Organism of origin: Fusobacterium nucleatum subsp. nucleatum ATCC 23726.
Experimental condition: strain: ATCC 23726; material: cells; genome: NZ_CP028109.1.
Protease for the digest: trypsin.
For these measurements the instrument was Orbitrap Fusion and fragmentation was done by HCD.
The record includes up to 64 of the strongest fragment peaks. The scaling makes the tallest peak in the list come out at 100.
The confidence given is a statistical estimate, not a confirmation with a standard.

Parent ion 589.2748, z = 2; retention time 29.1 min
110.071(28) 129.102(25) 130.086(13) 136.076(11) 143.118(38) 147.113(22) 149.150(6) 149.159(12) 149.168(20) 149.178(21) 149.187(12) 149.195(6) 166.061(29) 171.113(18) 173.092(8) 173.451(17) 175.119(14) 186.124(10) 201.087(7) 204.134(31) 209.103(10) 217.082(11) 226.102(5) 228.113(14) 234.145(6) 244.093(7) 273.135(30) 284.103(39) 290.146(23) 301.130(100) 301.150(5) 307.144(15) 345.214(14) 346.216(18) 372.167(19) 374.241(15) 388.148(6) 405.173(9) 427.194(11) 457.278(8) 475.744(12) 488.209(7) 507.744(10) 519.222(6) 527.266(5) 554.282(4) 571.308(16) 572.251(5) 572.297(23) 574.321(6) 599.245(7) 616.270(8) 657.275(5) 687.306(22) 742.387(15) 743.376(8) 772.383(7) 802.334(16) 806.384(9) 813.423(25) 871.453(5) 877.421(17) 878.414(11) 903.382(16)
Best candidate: YHAGNNM(+15.99)GIGK
P(correct): 99%
Modified residues: oxidation on M7
Molecular formula: C49H76N16O16S
Intensity explained: 42%
Bonds covered: 7 of 10
Precursor neutral mass: 1176.535 Da
Explained peaks: 147.113 y1; 204.134 y2; 374.241 y4; 806.384 y8; 877.421 y9; 507.744 y10++; 301.130 b2; 372.167 b3; 657.275 b6; 129.102 y1-H2O; 130.086 y1-NH3; 186.124 y2-H2O; 457.278 y5-CH4SO; 742.387 y8-CH4SO; 813.423 y9-CH4SO; 475.744 y10-CH4SO++; 273.135 a2; 110.071 H immonium; 136.076 Y immonium